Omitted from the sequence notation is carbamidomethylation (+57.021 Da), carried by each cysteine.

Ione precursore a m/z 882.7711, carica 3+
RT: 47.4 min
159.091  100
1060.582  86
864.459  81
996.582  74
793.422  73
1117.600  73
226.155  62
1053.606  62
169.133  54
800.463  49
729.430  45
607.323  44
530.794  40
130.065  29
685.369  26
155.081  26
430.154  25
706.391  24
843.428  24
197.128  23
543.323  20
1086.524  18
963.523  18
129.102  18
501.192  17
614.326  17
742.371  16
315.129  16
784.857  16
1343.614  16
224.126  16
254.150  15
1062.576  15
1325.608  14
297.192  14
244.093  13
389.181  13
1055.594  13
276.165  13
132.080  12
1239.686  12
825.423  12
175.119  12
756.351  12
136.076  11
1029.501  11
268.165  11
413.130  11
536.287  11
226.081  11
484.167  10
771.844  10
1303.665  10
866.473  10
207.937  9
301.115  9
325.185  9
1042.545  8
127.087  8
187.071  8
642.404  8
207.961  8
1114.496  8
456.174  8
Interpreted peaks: y1 +R (175.119), y2 +T (276.165), y4 +M[Oxidation]I (536.287), y5 +A (607.323), y6 +V (706.391), y7 +S (793.422), y8 +A (864.459), y9 +V (963.523), y10 +P (1060.582), y10^2 (530.794), y11 +G (1117.600), y12 +W (1303.665), b2 +AD (187.071), b3 +N (301.115), b4 +E (430.154), b5 +A (501.192), b13 (1343.614), y5-CH4SO (543.323), y8-CH4SO (800.463), y10-CH4SO (996.582), y11-CH4SO (1053.606), y12-CH4SO (1239.686), b4-NH3 (413.130), b5-NH3 (484.167), b13-H2O (1325.608), b14-H2O^2 (756.351), b15-H2O^2 (784.857), int GP-CO (127.087), int GP (155.081), int PV-CO (169.133), int PV (197.128), int NE-H2O (226.081), int PK (226.155), int NE (244.093), int GPV (254.150), int PVA (268.165), int APK (297.192), int NEA (315.129), int GPVA (325.185), int PYQ (389.181), int PKPYQ (614.326), int PKPYQA (685.369), immonium Y (136.076), immonium W (159.091)
Peptide call: ADNEAPKPYQAGTWGPVASVAM[Oxidation]ITR (confident)
Modifications: oxidation on M22; Elemental formula: C116H180N32O37S; Precursor mass error: +0.3 ppm; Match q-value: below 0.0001

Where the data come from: Proteolysis was carried out with trypsin. Measured on Q Exactive (HCD).